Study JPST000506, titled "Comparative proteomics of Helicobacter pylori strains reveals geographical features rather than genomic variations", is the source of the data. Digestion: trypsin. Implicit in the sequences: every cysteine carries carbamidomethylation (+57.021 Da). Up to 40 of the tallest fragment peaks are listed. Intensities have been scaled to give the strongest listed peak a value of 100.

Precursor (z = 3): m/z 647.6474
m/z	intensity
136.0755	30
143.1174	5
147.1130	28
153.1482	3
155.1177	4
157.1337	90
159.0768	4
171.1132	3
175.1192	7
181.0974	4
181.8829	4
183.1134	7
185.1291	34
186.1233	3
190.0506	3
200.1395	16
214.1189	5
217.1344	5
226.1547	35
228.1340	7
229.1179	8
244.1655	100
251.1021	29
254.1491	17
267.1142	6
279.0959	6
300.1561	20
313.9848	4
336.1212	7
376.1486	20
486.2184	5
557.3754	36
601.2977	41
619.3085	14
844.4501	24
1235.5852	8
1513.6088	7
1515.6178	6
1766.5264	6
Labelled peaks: 147.11: y1+ | 244.17: y2+ | 619.31: y5+ | 844.45: y7+ | 185.13: b2+ | 300.16: b3+ | 226.15: y2-H2O+ | 601.30: y5-H2O+ | 157.13: a2+ | 229.12: int. LD | 251.10: int. DY-CO | 279.10: int. DY | 336.12: int. DYG | 376.15: int. PYD | 136.08: immonium Y
Best candidate: ALDYGADDYLPKPYDPK [0.90]
Mods: none | Calculated mass: 1939.9204 Da | Mass error: +0.0 ppm | Cleavages seen: 6 of 16 | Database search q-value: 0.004 | Protein's organism: Helicobacter pylori